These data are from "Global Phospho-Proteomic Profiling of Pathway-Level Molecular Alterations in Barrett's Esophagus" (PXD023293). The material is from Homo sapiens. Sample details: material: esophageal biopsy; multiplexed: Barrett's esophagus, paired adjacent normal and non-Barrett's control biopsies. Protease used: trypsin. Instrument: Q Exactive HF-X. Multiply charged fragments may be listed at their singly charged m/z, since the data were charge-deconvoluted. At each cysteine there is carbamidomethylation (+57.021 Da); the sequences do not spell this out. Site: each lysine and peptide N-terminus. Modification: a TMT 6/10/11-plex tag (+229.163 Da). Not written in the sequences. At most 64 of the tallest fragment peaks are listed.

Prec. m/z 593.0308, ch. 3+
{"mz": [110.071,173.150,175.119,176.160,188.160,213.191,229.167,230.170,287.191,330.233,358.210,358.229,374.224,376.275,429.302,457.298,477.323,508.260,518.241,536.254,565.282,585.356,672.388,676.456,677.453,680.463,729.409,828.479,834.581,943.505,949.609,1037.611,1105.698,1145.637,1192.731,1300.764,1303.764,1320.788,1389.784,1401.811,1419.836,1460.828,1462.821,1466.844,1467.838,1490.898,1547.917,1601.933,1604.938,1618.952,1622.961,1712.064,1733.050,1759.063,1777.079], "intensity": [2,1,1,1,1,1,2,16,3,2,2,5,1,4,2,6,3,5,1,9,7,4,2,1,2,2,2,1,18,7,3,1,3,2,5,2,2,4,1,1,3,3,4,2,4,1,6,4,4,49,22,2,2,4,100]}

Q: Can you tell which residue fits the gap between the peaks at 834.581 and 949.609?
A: The observed gap, 115.028, agrees with the residue mass of aspartate (D), 115.027.

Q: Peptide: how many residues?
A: 11 residues.

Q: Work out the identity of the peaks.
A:
ion	m/z
y1	376.275
y2	477.323
y3	834.581
y4	949.609
y6	1105.698
y7	1192.731
y8	1320.788
y10	1490.898
b1	287.191
b2	358.229
b3	457.298
b4	585.356
b5	672.388
b6	729.409
b7	828.479
b8	943.505
b9	1300.764
b10	1401.811
y8-NH3	1303.764
a2	330.233
a3	429.302
parent	1777.079
intact tag	230.170

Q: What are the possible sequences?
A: GAVQSGVDKTK (prob. 0.99)

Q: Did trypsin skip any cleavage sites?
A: The enzyme failed to cut after K9, giving a count of 1.